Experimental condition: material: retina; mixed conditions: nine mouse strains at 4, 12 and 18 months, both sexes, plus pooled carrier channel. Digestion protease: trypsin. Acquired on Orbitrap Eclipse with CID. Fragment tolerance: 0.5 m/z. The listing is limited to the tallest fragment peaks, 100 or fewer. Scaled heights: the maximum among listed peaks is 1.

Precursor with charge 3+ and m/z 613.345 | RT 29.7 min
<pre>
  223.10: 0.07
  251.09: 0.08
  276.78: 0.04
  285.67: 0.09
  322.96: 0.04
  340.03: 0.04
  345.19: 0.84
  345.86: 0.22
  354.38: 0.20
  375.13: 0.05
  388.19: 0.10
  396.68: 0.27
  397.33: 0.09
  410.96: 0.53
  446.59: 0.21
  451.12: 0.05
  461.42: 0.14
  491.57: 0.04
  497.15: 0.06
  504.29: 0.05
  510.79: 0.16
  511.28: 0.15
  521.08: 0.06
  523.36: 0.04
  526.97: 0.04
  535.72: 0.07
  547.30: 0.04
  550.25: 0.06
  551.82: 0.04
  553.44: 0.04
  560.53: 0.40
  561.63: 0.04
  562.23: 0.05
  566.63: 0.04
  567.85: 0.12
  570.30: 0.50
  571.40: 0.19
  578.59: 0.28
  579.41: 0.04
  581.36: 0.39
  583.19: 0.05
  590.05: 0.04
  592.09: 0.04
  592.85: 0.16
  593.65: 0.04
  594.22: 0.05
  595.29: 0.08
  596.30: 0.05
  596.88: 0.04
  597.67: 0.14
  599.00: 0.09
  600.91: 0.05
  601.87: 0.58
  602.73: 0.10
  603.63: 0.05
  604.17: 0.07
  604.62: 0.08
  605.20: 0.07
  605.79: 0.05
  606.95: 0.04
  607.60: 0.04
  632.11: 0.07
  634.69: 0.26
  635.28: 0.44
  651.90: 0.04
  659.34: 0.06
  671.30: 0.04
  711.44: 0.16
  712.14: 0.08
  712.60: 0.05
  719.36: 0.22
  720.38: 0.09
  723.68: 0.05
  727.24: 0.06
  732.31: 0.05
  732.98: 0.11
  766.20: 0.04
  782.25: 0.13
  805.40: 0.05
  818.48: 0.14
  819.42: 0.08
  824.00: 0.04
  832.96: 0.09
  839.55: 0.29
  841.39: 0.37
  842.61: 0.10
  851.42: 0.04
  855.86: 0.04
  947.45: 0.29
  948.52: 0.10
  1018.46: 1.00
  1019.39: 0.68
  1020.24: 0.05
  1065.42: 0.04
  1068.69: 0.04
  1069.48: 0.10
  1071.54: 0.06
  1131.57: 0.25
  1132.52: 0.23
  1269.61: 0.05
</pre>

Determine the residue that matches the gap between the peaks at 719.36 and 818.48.
The observed gap, 99.12, agrees with the residue mass of valine (V), 99.07.

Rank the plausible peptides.
HK[+304.2071]HIAEVSQEVTR, 99%

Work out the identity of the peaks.
b2²⁺ 285.67; b3²⁺ 354.38; y3 375.13; b4²⁺ 410.96; b5²⁺ 446.59; y4 504.29; b6²⁺ 510.79; b7²⁺ 560.53; y12³⁺ 567.85; b2 570.30; b2 isotope 571.40; y11²⁺ 635.28; y6 719.36; y6 isotope 720.38; b11²⁺ 782.25; y7 818.48; y7 isotope 819.42; y8 947.45; y8 isotope 948.52; y9 1018.46; y9 isotope 1019.39; y10 1131.57; y10 isotope 1132.52